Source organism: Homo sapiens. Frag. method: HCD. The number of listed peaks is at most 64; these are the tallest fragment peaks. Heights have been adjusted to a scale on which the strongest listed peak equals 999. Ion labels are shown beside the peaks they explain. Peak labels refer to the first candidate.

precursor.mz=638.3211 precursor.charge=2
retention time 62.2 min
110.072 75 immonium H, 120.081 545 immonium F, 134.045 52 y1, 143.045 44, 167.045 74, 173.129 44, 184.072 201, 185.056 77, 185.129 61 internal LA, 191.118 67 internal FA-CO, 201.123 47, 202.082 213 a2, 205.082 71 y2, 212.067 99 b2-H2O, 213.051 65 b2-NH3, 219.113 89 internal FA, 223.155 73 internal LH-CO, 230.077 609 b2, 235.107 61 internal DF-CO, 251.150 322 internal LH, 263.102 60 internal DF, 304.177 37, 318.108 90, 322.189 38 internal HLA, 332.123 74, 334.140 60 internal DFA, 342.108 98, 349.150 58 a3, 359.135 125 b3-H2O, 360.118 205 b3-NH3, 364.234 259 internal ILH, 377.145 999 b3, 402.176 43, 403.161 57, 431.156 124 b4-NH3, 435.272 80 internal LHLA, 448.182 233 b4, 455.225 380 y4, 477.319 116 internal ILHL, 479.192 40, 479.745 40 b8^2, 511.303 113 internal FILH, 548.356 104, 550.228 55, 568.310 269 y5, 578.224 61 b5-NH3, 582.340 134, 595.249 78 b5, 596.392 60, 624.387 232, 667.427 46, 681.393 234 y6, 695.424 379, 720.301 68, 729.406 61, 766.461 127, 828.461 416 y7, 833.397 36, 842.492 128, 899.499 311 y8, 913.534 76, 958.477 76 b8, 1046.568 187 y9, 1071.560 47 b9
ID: NDFAFILHLAD (0.99)
Molecular formula: C60H86N14O17
Calculated mass: 1274.6295 Da
Explained intensity: 74%
Bonds covered: 9 of 10
Protein: Volume-regulated anion channel subunit LRRC8B (LRRC8B, Q6P9F7)
Location: 364-374